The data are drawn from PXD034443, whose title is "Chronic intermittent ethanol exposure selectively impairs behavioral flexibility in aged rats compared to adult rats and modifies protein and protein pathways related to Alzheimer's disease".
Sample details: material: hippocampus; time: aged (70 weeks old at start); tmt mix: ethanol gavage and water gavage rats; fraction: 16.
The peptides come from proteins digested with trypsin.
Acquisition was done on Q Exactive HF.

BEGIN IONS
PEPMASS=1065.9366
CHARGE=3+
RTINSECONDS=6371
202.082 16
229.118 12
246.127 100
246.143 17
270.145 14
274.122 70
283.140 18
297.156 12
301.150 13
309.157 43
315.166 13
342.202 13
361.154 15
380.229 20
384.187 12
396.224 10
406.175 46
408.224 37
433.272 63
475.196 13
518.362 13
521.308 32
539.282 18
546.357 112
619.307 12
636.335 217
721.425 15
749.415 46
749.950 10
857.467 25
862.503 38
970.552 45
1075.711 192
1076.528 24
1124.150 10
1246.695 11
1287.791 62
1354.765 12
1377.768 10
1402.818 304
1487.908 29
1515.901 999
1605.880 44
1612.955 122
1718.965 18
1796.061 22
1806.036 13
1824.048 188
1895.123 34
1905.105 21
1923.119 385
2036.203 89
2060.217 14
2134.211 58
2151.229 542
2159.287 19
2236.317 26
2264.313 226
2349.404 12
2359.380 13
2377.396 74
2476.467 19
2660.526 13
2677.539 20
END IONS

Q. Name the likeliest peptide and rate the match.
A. {"(tmtpro)-QIPK(tmtpro)PDDLPPNVLDLIVNSIC(cam)IN": "99%"}

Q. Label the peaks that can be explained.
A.
b8 1515.90
b14 2151.23
b12 1923.12
b7 1402.82
b15 2264.31
int PPNVLD 636.34
b4 1075.71
b11 1824.05
b9 1612.96
b2 546.36
int IC(cam)-CO 246.13
b13 2036.20
b16 2377.40
int IC(cam) 274.12
b1 433.27
b6 1287.79
b14-NH3 2134.21
y3 406.18
int PK(tmtpro)PDDL 970.55
int PPN 309.16
int PPNV 408.22
a12 1895.12
int PPNVL 521.31
a8 1487.91
a15 2236.32
int PK(tmtpro)PDD 857.47
a11 1796.06
b12-H2O 1905.11
b19 2677.54
b17 2476.47
int VNS-H2O 283.14
int PNVLD 539.28
y2 246.14
int NS 202.08
int SIC(cam) 361.15
int VNS 301.15
int NSI 315.17
b11-H2O 1806.04
b16-H2O 2359.38
int NSIC(cam) 475.20
int LDL 342.20
a2 518.36
b19-NH3 2660.53
y2-NH3 229.12
a16 2349.40
int NSI-H2O 297.16
b15-NH3++ 1124.15

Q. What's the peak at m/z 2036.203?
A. m/z 2036.203 = b13; the first 13 residues (QIPKPDDLPPNVL), charge 1+.

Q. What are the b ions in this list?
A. b1, b2, b4, b6, b7, b8, b9, b11, b12, b13, b14, b15, b16, b17 and b19.